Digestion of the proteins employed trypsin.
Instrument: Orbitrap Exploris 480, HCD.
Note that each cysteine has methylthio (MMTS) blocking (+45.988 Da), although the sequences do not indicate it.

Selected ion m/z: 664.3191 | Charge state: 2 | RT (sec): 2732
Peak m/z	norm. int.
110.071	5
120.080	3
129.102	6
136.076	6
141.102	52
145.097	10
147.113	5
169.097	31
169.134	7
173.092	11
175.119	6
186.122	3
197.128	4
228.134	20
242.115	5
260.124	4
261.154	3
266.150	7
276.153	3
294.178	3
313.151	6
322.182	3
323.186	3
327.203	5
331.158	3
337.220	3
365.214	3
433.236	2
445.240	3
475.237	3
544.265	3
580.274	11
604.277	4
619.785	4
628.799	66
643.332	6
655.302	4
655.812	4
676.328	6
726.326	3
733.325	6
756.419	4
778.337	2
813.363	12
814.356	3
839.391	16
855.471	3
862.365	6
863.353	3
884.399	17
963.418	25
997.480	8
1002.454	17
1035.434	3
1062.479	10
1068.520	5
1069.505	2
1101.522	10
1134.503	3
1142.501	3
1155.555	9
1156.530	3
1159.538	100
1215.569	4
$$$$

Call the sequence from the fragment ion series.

Neutral precursor mass: 1326.624 Da, from m/z 664.3191 at charge 2+.

For the y series, read from the C-terminus and start from water plus a proton (19.018):
y1 175.119: +156.101 = R
y3 475.237: +300.118 = a mass that would fit H + Y, or N + W
y4 604.277: +129.040 = E
y5 733.325: +129.048 = E
y6 862.365: +129.040 = E
y7 963.418: +101.053 = T
y8 1062.479: +99.061 = V
y9 1159.538: +97.059 = P
What is left from the last y ion to MH+: 168.09 = a mass that would fit A + P

Reading the b ions from the N-terminus, with a proton (1.007) as the start:
b2 169.097: +168.090 = a mass that would fit A + P
b3 266.150: +97.053 = P
b4 365.214: +99.064 = V

So far the sequence reads (168.090 Da)PVTEEE(300.118 Da)R, with masses in place of the unread parts.

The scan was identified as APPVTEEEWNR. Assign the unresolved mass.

168.090 Da is AP, whose residues add up to 168.090.
300.118 Da is WN, whose residues add up to 300.122.
The whole peptide comes to 1326.620 Da, against 1326.624 measured.

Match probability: 0.99
Assignments:
y1: 175.119
y3: 475.237
y4: 604.277
y5: 733.325
y6: 862.365
y7: 963.418
y8: 1062.479
y9: 1159.538
y9²⁺: 580.274
y10²⁺: 628.799
b2: 169.097
b3: 266.150
b4: 365.214
y9-NH3: 1142.501
y10-H2O²⁺: 619.785
a2: 141.102
a4: 337.220
precursor-NH3²⁺: 655.812
int. PV-CO: 169.134
int. PV: 197.128
int. PPV: 294.178
Probably co-isolated: INVYYNEATGGK/2 at m/z 664.83, with y1 147.113, b2 228.134, y3 261.154, b3 327.203, y7 676.328, y8 839.391, y9 1002.454, y10 1101.522, y11 1215.569